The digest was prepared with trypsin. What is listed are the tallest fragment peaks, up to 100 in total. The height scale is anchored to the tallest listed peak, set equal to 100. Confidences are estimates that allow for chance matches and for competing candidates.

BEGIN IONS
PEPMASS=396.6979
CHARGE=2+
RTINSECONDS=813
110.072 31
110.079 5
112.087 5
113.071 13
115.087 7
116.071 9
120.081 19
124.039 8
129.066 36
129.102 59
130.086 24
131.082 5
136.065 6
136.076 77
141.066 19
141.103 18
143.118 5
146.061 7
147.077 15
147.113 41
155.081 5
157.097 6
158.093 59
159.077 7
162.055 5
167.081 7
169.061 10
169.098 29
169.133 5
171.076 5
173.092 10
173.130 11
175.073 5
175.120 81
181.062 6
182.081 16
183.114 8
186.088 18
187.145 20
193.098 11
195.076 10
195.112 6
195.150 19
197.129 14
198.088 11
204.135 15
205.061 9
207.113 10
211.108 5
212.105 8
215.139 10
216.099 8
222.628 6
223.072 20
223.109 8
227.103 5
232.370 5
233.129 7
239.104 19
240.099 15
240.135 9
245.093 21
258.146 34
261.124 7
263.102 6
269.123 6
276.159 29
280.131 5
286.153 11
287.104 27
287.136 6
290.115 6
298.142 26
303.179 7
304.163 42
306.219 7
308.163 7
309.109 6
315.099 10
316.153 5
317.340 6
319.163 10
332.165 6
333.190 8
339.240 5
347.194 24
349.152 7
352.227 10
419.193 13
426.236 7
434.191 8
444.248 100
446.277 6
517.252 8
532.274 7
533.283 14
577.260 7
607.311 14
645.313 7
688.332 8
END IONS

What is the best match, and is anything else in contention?
NAYPAEK 0.95

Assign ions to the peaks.
ion	m/z
y4	444.248
imm Y	136.076
y1-18	129.102
a2	158.093
y5^2+	304.163
y1	147.113
y2-18	258.146
y2	276.159
internal PAE	298.142
y1-17	130.086
y3	347.194
b2	186.088
y5	607.311
b2-17	169.061
b5	517.252
b3	349.152
y4-18	426.236
internal AYP	332.165
y4^2+	222.628
internal PAE-18	280.131

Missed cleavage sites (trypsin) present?
It has none.

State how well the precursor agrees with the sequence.
theoretical_mz=396.6980; error=-0.2 ppm.